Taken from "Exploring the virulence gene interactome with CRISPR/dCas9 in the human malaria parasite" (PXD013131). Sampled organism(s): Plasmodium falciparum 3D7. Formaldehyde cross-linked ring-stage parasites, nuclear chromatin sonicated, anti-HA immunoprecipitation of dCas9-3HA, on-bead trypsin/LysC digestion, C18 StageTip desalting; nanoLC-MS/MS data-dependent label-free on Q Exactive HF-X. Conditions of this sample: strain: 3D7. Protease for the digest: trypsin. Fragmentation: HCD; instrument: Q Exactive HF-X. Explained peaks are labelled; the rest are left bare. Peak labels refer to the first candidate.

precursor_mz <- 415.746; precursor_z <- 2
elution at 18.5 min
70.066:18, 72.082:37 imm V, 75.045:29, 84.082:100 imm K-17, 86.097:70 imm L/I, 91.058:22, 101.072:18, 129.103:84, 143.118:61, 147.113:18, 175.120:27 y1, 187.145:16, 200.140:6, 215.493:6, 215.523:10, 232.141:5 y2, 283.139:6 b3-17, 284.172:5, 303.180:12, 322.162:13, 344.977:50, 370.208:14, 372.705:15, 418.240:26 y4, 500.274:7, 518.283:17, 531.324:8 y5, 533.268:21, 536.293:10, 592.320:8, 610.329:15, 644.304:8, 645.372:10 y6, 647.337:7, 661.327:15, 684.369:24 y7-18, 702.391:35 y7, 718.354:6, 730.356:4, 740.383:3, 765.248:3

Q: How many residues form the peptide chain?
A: Length: 8 residues.

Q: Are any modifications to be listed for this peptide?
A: Nope.

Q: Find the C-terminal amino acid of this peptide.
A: That is arginine (R).

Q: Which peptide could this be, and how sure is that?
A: KGNISVGR, probability 0.99